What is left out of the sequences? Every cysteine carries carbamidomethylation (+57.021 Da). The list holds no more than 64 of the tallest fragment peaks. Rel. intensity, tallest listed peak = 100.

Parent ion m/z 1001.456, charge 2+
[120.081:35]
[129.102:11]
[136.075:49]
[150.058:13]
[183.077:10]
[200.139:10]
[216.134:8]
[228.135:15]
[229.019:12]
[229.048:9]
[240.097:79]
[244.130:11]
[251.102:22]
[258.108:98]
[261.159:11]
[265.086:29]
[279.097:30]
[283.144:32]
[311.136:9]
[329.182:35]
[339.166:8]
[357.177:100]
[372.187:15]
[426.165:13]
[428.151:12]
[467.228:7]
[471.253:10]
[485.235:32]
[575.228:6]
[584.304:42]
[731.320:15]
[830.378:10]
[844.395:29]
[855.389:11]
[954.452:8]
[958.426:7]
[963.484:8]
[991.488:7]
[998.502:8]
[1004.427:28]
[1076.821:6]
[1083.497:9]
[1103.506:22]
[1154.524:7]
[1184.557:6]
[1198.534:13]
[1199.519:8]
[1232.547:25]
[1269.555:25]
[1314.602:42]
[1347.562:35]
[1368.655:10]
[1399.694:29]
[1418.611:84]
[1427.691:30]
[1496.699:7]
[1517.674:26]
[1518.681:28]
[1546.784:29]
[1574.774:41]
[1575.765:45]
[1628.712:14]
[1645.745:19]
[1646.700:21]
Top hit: [+42.0106]-ASGVQVADEVCRIFYDM
Match probability: 0.99
Calculated mass: 2000.8972 Da
Matched intensity: 82%
Bonds covered: 14 of 16
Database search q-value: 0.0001
Annotated peaks: 357.177 (b4); 258.108 (b3); 1418.611 (y11); 240.097 (b3-H2O); 136.075 (Imm-Y); 1575.765 (b14+i); 584.304 (b6); 1314.602 (b12); 1574.774 (b14); 329.182 (a4); 120.081 (Imm-F); 1347.562 (y10); 283.144 (int. FY-CO); 485.235 (b5); 279.097 (int. YD); 1427.691 (b13); 844.395 (y6); 1399.694 (a13); 265.086 (y2); 1518.681 (y12+i); 1004.427 (y7); 1517.674 (y12); 1232.547 (y9); 251.102 (int. YD-CO); 1103.506 (y8); 1645.745 (y13); 228.135 (int. VQ); 372.187 (int. SGVQ); 1628.712 (y13-NH3); 150.058 (y1); 426.165 (int. FYD); 428.151 (y3); 261.159 (int. IF); 244.130 (int. SGV); 200.139 (int. VQ-CO); 183.077 (b2-H2O); 311.136 (int. FY); 339.166 (b4-H2O); 467.228 (b5-H2O); 575.228 (y4)

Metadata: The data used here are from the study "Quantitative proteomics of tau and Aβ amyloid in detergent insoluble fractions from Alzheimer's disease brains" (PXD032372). Species of origin: Homo sapiens. Recorded for this sample: material: frontal cortex; clinical group: Alzheimer's disease. Enzyme: Lys-N. The instrument was Orbitrap Eclipse, and the fragmentation method was HCD.